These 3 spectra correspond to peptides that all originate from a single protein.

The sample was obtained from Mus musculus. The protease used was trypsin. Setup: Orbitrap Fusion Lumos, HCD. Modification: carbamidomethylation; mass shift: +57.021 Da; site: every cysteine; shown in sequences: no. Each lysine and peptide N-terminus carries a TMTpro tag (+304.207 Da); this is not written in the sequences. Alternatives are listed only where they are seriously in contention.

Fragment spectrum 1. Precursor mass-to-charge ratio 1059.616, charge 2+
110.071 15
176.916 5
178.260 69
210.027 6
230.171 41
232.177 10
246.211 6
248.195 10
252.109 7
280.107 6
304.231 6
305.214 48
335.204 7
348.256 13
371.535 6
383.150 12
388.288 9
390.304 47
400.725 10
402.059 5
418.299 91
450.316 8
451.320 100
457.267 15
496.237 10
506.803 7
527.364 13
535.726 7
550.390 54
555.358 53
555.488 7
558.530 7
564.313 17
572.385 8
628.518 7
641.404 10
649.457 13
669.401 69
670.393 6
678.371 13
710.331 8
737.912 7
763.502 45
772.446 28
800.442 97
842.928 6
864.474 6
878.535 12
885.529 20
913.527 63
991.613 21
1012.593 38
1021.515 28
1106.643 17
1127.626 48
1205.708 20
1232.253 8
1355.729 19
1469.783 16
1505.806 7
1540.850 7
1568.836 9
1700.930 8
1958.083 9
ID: LHNMIVDLDNVVK [very high, 99%]
Peak identities:
imm(H)	110.071
int. HN	252.109
whole tag	305.214
int. HNM	383.150
a1	390.304
b1	418.299
y1	451.320
int. HNMI	496.237
b6²⁺	506.803
a2	527.364
y2	550.390
b2	555.358
b7²⁺	564.313
a3	641.404
y3	649.457
b3	669.401
b9²⁺	678.371
y4	763.502
a4	772.446
b4	800.442
y5	878.535
a5	885.529
b5	913.527
y6	991.613
b6	1012.593
y7	1106.643
b7	1127.626
y8	1205.708
b9	1355.729
b10	1469.783
a11	1540.850
b11	1568.836
y12	1700.930

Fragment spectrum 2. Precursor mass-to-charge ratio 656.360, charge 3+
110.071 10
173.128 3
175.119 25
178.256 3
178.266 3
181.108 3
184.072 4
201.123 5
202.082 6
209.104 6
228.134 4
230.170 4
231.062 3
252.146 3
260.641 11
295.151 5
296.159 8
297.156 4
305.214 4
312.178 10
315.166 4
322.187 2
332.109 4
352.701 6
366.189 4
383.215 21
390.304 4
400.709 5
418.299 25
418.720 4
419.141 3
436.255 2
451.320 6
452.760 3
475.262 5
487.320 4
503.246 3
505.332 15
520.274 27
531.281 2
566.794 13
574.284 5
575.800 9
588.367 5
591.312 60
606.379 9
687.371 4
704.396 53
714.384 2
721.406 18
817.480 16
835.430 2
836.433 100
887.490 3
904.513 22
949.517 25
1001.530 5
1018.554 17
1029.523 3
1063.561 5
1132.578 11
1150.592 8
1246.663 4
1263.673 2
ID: LSTDDLNSLIAHAHR [very high, 99%]
Peak identities:
imm(H)	110.071
int. SL-CO	173.128
y1	175.119
int. AH-CO	181.108
int. NS-H2O	184.072
int. SL	201.123
int. NS	202.082
int. AH	209.104
int. LN	228.134
int. DD	231.062
y4²⁺	260.641
y2-NH3	295.151
y5²⁺	296.159
int. LNS-H2O	297.156
whole tag	305.214
y2	312.178
int. LNS	315.166
int. IAH	322.187
int. TDD	332.109
y6²⁺	352.701
y3-NH3	366.189
y3	383.215
a1	390.304
b1	418.299
int. STDD	419.141
y8²⁺	452.760
b2-H2O	487.320
y4-NH3	503.246
b2	505.332
y4	520.274
y5-NH3	574.284
b3-H2O	588.367
y5	591.312
b3	606.379
y6-NH3	687.371
y6	704.396
b4	721.406
y7	817.480
b5	836.433
y8-NH3	887.490
y8	904.513
b6	949.517
y9-NH3	1001.530
y9	1018.554
b7	1063.561
b8-H2O	1132.578
b8	1150.592
y11	1246.663
b9	1263.673

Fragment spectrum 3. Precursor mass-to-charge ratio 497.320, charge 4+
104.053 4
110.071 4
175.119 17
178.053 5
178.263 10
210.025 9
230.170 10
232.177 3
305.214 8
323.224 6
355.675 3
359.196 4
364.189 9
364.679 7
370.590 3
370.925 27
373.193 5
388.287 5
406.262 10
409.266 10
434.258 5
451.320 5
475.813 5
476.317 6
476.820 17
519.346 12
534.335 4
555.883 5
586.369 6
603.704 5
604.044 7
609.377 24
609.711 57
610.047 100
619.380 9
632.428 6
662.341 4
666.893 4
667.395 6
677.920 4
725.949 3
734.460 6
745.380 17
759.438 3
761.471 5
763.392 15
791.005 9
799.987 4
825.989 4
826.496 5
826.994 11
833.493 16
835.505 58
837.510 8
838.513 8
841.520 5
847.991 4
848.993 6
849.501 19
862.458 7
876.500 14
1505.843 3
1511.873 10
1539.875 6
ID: TIIEDAKKR [very high, 99%]
Peak identities:
y1	175.119
whole tag	305.214
y4³⁺	370.925
b1	406.262
y5³⁺	409.266
b2	519.346
y4²⁺	555.883
b3	632.428
y6²⁺	677.920
y7-NH3²⁺	725.949
y7²⁺	734.460
b4	761.471
y8²⁺	791.005
b5	876.500

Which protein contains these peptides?
MICOS complex subunit Mic60 (Immt, Q8CAQ8).

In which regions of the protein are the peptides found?
TIIEDAKKR (306-314), LHNMIVDLDNVVK (330-342), LSTDDLNSLIAHAHR (395-409).

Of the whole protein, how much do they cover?
The peptides include 37 of the 757 residues of the protein (5%).